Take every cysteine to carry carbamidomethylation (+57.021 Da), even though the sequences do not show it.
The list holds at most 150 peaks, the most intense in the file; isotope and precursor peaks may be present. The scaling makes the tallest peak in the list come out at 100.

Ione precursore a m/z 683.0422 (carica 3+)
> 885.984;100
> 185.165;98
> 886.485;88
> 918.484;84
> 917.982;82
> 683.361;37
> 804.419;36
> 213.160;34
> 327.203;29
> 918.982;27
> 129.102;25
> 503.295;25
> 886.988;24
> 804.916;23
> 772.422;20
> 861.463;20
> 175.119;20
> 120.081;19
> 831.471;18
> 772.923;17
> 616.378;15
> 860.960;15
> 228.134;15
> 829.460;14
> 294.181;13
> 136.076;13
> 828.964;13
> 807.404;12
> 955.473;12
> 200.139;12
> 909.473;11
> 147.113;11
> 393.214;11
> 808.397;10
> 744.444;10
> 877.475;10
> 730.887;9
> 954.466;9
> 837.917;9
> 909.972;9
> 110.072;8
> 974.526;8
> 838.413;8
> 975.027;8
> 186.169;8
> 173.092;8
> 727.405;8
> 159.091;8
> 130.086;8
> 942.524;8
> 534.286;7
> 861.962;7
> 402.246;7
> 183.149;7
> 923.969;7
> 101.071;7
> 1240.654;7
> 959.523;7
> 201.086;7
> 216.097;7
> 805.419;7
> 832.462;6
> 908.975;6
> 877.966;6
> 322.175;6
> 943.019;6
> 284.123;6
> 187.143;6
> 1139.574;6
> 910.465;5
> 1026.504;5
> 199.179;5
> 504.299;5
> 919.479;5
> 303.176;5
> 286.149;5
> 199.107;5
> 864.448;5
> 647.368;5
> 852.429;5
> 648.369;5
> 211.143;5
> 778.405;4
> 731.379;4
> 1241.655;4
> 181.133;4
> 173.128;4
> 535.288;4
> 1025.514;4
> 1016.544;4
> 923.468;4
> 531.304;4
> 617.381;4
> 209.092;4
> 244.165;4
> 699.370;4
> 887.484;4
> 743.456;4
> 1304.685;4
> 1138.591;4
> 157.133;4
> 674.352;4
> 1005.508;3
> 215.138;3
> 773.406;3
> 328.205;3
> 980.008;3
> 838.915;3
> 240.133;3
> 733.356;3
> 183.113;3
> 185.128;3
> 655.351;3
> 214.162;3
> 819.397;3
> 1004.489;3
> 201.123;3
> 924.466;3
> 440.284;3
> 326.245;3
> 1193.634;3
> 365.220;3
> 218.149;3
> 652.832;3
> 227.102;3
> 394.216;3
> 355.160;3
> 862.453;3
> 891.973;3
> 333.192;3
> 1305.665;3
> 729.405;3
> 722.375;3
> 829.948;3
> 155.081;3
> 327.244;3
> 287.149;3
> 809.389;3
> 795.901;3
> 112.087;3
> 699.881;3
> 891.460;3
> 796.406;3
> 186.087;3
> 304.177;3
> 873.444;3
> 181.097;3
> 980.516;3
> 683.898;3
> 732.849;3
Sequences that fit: {"VINLFRPTM(+15.99)GASQITVQR": "99%"}
PTMs: oxidation on M9 | Explained intensity: 69% | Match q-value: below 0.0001 | Neutral mass: 2046.105 Da
Peaks accounted for:
- y16-CH4SO 2+, 885.984
- a2, 185.165
- y16-CH4SO 2+ 13C, 886.485
- y16 2+ 13C, 918.484
- y16 2+, 917.982
- y14 2+, 804.419
- b2, 213.160
- b3, 327.203
- y16 2+ 13C2, 918.982
- y4, 503.295
- y16-CH4SO 2+ 13C2, 886.988
- y14 2+ 13C, 804.916
- y14-CH4SO 2+, 772.422
- y15 2+ 13C, 861.463
- y1, 175.119
- imm(F), 120.081
- y7, 831.471
- y14-CH4SO 2+ 13C, 772.923
- y5, 616.378
- y15 2+, 860.960
- internal-IN, 228.134
- y15-CH4SO 2+ 13C, 829.460
- y15-CH4SO 2+, 828.964
- internal-IN-CO, 200.139
- y16-NH3 2+, 909.473
- y6, 744.444
- y13 2+, 730.887
- y16-NH3 2+ 13C, 909.972
- y17 2+, 974.526
- y17 2+ 13C, 975.027
- a2 13C, 186.169
- y6-NH3, 727.405
- y17-CH4SO 2+, 942.524
- y15 2+ 13C2, 861.962
- y3, 402.246
- imm(Q), 101.071
- y9, 959.523
- internal-SQ, 216.097
- y14 2+ 13C2, 805.419
- y16-H2O 2+, 908.975
- y17-CH4SO 2+ 13C, 943.019
- internal-IT-CO, 187.143
- y4 13C, 504.299
- y16 2+ 13C3, 919.479
- y2, 303.176
- y2-NH3, 286.149
- internal-PT, 199.107
- internal-TV-CO, 173.128
- internal-NLFR, 531.304
- y5 13C, 617.381
- y16-CH4SO 2+ 13C3, 887.484
- b6, 743.456
- internal-IT, 215.138
- b3 13C, 328.205
- internal-TV-H2O, 183.113
- b2 13C, 214.162
- internal-TV, 201.123
- b4, 440.284
- y12 2+, 652.832
- y13-NH3 2+, 722.375
- y14-NH3 2+, 795.901
- imm(R-NH3), 112.087
- y14-NH3 2+ 13C, 796.406
- internal-FR, 304.177
- internal-PT-H2O, 181.097

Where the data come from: Sample source (organism): Mus musculus. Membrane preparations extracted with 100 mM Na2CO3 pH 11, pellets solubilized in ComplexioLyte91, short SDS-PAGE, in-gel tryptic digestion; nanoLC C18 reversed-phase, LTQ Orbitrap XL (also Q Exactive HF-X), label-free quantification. Experimental condition: genotype: wild type; material: spleen; extract: integral membrane fraction (carbonate-extracted); time: adult. The proteins underwent trypsin digestion.